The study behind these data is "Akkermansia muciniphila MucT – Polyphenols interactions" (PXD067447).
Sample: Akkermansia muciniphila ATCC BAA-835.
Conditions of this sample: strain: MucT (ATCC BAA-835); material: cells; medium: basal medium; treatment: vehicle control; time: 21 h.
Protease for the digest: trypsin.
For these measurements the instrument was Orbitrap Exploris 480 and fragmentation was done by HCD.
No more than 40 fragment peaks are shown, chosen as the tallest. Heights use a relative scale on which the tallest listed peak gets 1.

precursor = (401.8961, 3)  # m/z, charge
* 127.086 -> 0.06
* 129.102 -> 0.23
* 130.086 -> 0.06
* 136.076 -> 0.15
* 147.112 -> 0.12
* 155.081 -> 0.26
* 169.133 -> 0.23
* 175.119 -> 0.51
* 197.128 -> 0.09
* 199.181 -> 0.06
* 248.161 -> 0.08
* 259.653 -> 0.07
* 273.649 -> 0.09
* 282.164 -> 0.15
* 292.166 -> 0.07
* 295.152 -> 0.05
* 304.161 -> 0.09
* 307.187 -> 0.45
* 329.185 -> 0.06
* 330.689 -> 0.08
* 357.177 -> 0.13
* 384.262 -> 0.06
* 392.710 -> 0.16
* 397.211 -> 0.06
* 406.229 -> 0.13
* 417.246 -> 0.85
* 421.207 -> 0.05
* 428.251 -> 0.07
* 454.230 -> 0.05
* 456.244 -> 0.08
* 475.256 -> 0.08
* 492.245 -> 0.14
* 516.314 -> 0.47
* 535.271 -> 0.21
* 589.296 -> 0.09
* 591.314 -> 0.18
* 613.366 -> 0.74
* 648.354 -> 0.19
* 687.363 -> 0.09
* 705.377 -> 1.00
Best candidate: YKEAVPVLER
Confidence in the match: 0.99
Theoretical neutral mass: 1202.6659 Da
Precursor error: +0.5 ppm
Matched intensity: 54%
Bond coverage: 8 of 9
Protein's organism: Akkermansia muciniphila
Observed mass: 1202.666 Da
Marked peaks:
136.08 → imm(Y)
169.13 → internal-VP-CO
175.12 → y_1
197.13 → internal-VP
292.17 → b_2
304.16 → y_2
307.19 → y_5++
329.19 → internal-KEA
397.21 → internal-EAVP
417.25 → y_3
421.21 → b_3
428.25 → internal-KEAV
492.25 → b_4
516.31 → y_4
591.31 → b_5
613.37 → y_5